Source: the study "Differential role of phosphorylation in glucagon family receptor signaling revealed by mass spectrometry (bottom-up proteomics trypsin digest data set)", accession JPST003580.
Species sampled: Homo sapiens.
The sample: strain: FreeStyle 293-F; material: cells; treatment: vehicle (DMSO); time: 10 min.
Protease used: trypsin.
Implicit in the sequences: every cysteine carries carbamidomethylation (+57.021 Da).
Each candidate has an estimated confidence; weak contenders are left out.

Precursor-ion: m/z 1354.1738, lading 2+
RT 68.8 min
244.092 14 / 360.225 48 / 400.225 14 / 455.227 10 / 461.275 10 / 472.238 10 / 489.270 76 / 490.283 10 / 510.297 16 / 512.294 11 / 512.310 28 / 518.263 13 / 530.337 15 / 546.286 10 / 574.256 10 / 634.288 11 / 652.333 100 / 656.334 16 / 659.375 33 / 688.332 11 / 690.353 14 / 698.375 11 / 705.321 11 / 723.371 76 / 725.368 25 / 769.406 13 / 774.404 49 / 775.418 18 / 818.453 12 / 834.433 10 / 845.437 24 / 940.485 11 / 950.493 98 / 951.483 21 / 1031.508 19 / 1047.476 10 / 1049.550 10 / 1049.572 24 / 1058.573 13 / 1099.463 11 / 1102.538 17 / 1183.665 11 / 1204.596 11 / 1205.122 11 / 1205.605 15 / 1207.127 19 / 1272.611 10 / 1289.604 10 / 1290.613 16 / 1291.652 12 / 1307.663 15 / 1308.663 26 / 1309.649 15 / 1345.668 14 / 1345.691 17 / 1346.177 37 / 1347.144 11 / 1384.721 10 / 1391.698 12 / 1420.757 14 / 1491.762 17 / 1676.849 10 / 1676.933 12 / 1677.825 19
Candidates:
1. VAEVLFDAADANAIEEVNLAYENVK: near certain, 99%
Chemical formula: C120H187N29O42 | Error: -2.1 ppm | Share of listed intensity explained: 58% | Bond coverage: 16 of 24 | From protein: Cytoplasmic dynein 1 heavy chain 1 (DYNC1H1, Q14204) | Residues: 507-531 | Taxon: Homo sapiens | Measured neutral mass: 2706.333 Da | Order not fixed by the main ion series: V1-E3, V4-L5, A9-D10, N18-L19, N23-K25
Identified fragments:
- int(EN), 244.092
- y3+, 360.225
- y4-NH3+, 472.238
- y4+, 489.270
- b5+, 512.310
- y5+, 652.333
- b6+, 659.375
- y6+, 723.371
- b7+, 774.404
- y7-H2O+, 818.453
- b8+, 845.437
- y8+, 950.493
- b10+, 1031.508
- y9+, 1049.572
- b11+, 1102.538
- y22++, 1204.596
- y11-NH3+, 1290.613
- y11+, 1307.663
- precursor-NH3++, 1345.668
- precursor-NH3++ 13C, 1346.177
- y12+, 1420.757
- y13+, 1491.762
- y15+, 1676.849